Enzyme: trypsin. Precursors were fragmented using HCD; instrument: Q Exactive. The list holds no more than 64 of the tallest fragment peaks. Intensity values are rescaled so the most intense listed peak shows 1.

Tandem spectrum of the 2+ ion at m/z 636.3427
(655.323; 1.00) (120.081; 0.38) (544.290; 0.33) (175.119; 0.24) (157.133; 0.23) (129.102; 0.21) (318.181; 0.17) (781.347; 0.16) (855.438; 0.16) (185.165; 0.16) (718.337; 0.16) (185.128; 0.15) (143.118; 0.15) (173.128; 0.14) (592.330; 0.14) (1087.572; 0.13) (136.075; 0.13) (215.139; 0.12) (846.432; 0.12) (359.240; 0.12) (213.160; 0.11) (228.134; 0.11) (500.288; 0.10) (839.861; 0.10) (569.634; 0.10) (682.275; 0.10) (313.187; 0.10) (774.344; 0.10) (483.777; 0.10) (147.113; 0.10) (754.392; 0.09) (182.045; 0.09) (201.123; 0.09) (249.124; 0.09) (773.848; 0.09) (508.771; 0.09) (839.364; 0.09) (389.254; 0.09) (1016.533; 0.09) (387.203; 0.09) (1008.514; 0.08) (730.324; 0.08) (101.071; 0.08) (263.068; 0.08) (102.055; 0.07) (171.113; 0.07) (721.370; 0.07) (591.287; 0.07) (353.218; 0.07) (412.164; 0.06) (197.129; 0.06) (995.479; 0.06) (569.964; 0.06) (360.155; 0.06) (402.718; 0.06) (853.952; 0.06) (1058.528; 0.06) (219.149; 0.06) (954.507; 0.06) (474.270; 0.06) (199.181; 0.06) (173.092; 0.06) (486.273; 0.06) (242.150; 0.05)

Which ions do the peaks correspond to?
147.11 -> y1 +K; 655.32 -> y6; 754.39 -> y7 +V; 855.44 -> y8 +T; 954.51 -> y9 +V; 171.11 -> b2 +IG; 318.18 -> b3 +F; 129.10 -> y1-H2O; 500.29 -> b5-H2O; 143.12 -> a2; 412.16 -> internal PPGC(+57.02); 120.08 -> immonium F

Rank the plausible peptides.
IGFVTVPPGC(+57.02)PK
Estimated confidence: 0.99